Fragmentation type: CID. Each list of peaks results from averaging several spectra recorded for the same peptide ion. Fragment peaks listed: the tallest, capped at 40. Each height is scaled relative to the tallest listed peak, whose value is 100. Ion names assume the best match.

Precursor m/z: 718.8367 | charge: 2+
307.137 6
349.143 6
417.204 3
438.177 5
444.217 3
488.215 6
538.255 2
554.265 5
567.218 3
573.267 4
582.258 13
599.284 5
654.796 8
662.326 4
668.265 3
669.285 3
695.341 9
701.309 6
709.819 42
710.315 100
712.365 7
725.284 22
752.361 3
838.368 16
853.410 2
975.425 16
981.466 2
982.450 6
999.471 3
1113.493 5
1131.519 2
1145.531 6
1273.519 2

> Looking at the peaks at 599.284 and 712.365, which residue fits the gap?
The difference is 113.081, which corresponds to leucine or isoleucine (L/I), residue mass 113.084.

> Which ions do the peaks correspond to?
y2 +C[+57.0215]K = 307.14; y3 +M = 438.18; y4 +E = 567.22; y5 +T = 668.27; y6 +G = 725.28; y7 +L = 838.37; y8 +H = 975.43; y8++ = 488.22; y10 +GI = 1145.53; y10++ = 573.27; y11++ +Y = 654.80; b3 +QYG = 349.14; b5 +IH = 599.28; b6 +L = 712.37; b9 +GTE = 999.47; b4-H2O = 444.22; b5-NH3 = 582.26; b6-NH3 = 695.34; b7-NH3 = 752.36; b8-NH3 = 853.41; b9-H2O = 981.47; b9-NH3 = 982.45; b10-NH3 = 1113.49; b11-NH3 = 1273.52; precursor-H2O++ = 709.82; precursor-NH3++ = 710.32

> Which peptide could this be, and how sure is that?
QYGIHLGTEMC[+57.0215]K [99%]

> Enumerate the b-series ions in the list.
b3, b5, b6 and b9.